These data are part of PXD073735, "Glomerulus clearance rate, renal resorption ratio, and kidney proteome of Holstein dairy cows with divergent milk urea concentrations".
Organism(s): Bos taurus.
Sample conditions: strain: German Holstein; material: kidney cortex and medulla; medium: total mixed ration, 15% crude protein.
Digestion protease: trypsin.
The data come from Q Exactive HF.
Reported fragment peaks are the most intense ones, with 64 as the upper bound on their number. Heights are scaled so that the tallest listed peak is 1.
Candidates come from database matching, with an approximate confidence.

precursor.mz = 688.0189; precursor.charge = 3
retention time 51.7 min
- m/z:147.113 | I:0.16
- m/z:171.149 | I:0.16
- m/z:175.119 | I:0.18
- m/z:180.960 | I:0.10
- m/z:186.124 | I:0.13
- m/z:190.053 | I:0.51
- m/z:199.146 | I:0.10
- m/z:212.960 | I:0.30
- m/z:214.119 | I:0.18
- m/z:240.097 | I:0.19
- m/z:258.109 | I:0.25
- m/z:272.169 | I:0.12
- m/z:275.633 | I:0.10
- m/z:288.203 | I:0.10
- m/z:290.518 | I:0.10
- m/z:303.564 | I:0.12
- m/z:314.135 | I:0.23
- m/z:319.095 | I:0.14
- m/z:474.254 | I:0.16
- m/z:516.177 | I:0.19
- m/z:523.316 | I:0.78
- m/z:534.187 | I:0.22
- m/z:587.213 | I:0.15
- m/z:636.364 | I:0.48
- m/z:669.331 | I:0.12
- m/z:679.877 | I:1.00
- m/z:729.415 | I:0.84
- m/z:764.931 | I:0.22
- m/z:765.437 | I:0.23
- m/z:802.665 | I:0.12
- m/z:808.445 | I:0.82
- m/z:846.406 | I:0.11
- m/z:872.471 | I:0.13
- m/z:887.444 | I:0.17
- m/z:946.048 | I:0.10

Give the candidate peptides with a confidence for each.
- (+42.01)-M(+15.99)EQSAVSPEPPGPRPVLGR	99%

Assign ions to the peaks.
- y1, 175.119
- y10^2, 523.316
- y12^2, 636.364
- y13^2, 679.877
- y14^2, 729.415
- y15^2, 764.931
- y16^2, 808.445
- y17^2, 872.471
- b1, 190.053
- b2, 319.095
- b4, 534.187
- b4-H2O, 516.177
- b5-H2O, 587.213
- int EQ-H2O, 240.097
- int EQ, 258.109
- int SPE, 314.135
- y15^2+i, 765.437

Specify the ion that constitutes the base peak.
The ion observed at m/z 679.877 is y13^2. It represents the last 13 residues (SPEPPGPRPVLGR), charge 2+.

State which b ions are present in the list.
b1, b2 and b4.